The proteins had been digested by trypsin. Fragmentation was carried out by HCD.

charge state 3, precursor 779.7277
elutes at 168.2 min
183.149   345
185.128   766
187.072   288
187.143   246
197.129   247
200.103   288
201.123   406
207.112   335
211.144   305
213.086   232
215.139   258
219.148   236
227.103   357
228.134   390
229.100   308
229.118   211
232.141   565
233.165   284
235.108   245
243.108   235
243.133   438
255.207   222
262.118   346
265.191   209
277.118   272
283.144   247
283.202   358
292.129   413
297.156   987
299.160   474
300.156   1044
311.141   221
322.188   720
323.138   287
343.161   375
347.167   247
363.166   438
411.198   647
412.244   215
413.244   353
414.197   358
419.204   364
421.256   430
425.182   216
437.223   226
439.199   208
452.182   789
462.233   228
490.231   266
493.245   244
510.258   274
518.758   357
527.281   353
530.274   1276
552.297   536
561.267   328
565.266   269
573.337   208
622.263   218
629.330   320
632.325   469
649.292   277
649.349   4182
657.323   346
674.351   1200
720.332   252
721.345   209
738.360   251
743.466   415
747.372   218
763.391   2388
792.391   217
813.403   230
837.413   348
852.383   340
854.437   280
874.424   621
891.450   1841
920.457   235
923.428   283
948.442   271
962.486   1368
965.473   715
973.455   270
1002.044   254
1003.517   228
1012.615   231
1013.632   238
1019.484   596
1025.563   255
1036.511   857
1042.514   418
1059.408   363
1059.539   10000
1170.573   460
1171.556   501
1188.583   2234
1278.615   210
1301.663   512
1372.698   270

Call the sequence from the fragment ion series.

Taking the precursor at m/z 779.7277 with its charge of 3+, we get a neutral mass of 2336.161 Da.

In the y series, reading runs from the C-terminus and begins at water plus a proton (19.018):
y2 322.188: +303.170 = possibly F + R
y3 421.256: +99.068 = V
y4 552.297: +131.041 = M
y5 649.349: +97.052 = P
y6 763.391: +114.042 = N
y7 891.450: +128.059 = Q
y8 962.486: +71.036 = A
y9 1059.539: +97.053 = P
y10 1188.583: +129.044 = E
y11 1301.663: +113.080 = L/I
y12 1372.698: +71.035 = A
Between the last y ion and the whole peptide (MH+): 964.47 = an unread stretch

The b ions, taken from the N-terminus, build up from a proton (1.007):
b2 185.128: +184.121 = possibly A + L/I
b3 300.156: +115.028 = D
b4 413.244: +113.088 = L/I
b5 527.281: +114.037 = N
b6 674.351: +147.070 = F
b7 837.413: +163.062 = Y
b8 965.473: +128.060 = Q
b9 1036.511: +71.038 = A

So far the sequence reads {184.121}DLNFYQALEPAQNPMV{303.170}, with masses in place of the unread parts. I and L are not distinguished.

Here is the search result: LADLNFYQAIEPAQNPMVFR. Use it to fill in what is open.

LA weighs 184.121, for the gap of 184.121.
FR weighs 303.170, for the gap of 303.170.
Total: 2336.162 Da calculated, 2336.161 Da from the precursor.

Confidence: 0.99
Matched peaks:
m/z 1059.539: y9
m/z 649.349: y5
m/z 763.391: y6
m/z 1188.583: y10
m/z 891.450: y7
m/z 962.486: y8
m/z 530.274: y9^2+
m/z 674.351: b6
m/z 300.156: b3
m/z 297.156: internal-PAQ
m/z 1036.511: b9
m/z 185.128: b2
m/z 322.188: y2
m/z 965.473: b8
m/z 411.198: internal-PAQN
m/z 874.424: y7-17
m/z 1019.484: b9-17
m/z 552.297: y4
m/z 1301.663: y11
m/z 1171.556: y10-17
m/z 632.325: y5-17
m/z 1170.573: y10-18
m/z 243.133: internal-IE
m/z 363.166: internal-YQA
m/z 421.256: y3
m/z 1042.514: y9-17
m/z 292.129: internal-YQ
m/z 201.123: internal-DL-28
m/z 228.134: internal-LN
m/z 343.161: internal-DLN
m/z 414.197: internal-ADLN
m/z 227.103: internal-EP
m/z 413.244: b4
m/z 527.281: b5
m/z 837.413: b7
m/z 262.118: internal-NF
m/z 657.323: b6-17
m/z 229.100: internal-PM
m/z 187.072: internal-AD
m/z 200.103: internal-QA
m/z 510.258: b5-17
m/z 948.442: b8-17
m/z 1372.698: y12
m/z 490.231: internal-DLNF
m/z 215.139: internal-IE-28
m/z 283.144: internal-FY-28
m/z 243.108: internal-QN
m/z 311.141: internal-FY
m/z 425.182: internal-NFY
m/z 229.118: internal-DL
m/z 439.199: internal-FYQ